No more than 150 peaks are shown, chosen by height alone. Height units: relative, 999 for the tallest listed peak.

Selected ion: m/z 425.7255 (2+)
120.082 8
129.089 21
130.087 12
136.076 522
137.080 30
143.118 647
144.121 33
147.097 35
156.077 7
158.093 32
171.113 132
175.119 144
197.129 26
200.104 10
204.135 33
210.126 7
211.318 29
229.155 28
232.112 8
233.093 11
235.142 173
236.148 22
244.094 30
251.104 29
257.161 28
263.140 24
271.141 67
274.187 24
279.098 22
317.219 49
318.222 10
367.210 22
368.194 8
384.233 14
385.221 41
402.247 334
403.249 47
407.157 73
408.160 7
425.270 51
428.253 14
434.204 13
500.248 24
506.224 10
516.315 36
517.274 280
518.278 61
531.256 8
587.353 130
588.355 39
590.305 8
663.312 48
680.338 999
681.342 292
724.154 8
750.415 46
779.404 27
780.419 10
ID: AVYDQVR
Conf.: high, 99%
Mods: none
Precursor mass error: +2.3 ppm
Share of listed intensity explained: 80%
Protein's organism: Brucella abortus
Explained peaks: 175.119 -> y1 | 274.187 -> y2 | 402.247 -> y3 | 517.274 -> y4 | 680.338 -> y5 | 779.404 -> y6 | 171.113 -> b2 | 158.093 -> y1-NH3 | 257.161 -> y2-NH3 | 385.221 -> y3-NH3 | 500.248 -> y4-NH3 | 663.312 -> y5-NH3 | 143.118 -> a2 | 244.094 -> internal DQ | 251.104 -> internal YD-CO | 263.140 -> internal VY | 279.098 -> internal YD | 407.157 -> internal YDQ | 506.224 -> internal VYDQ | 136.076 -> immonium Y | 137.080 -> immonium Y 13C | 144.121 -> a2 13C | 403.249 -> y3 13C | 408.160 -> internal YDQ 13C | 518.278 -> y4 13C | 681.342 -> y5 13C

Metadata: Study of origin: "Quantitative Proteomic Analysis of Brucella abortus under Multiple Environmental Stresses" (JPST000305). The sample was obtained from Brucella abortus. The digesting enzyme was trypsin. Data were collected on Q Exactive.